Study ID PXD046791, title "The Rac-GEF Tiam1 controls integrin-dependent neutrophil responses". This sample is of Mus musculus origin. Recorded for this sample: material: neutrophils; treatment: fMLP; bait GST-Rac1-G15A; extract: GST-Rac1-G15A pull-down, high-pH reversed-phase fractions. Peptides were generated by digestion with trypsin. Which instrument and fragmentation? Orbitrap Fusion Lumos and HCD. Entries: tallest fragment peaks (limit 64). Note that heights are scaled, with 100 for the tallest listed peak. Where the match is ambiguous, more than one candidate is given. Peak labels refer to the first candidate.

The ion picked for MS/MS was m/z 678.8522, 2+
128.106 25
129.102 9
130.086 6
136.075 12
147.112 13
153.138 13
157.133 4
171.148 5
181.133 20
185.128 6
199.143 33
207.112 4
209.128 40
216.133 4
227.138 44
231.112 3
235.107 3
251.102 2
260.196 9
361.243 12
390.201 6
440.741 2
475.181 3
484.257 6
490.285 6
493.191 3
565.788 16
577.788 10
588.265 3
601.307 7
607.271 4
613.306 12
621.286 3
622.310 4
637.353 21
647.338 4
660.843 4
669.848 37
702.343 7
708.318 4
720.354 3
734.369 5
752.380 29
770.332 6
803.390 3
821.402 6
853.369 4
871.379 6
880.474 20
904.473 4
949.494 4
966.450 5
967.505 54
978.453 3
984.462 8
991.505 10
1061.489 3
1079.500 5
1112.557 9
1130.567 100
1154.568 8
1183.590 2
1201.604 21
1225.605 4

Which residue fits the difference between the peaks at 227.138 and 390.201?
The residue mass of tyrosine (Y) is 163.063, which matches the gap of 163.063.

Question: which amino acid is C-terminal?
Lysine, written K.

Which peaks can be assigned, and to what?
128.106 a1
129.102 y1-18
130.086 y1-17
136.075 imm(Y)
147.112 y1
199.143 a2
207.112 int AY-28
209.128 b2-18
216.133 int SK
227.138 b2
235.107 int AY
251.102 int YS
260.196 y2
361.243 y3
390.201 b3
440.741 y7(2+)
484.257 y8(2+)
490.285 y4
493.191 int DFET
565.788 y9(2+)
601.307 y10(2+)
637.353 y5
669.848 precursor-18(2+)
702.343 b6-18
720.354 b6
734.369 y6-18
752.380 y6
880.474 y7
949.494 y8-18
967.505 y8
978.453 b8-18
1079.500 b9-18
1112.557 y9-18
1130.567 y9
1183.590 y10-18
1201.604 y10

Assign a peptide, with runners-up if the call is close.
(ac)-IAYSKDFETLK 85%

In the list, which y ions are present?
y1, y2, y3, y4, y5, y6, y7, y8, y9 and y10.

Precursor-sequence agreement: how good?
Calc. m/z 678.8559, error -5.5 ppm.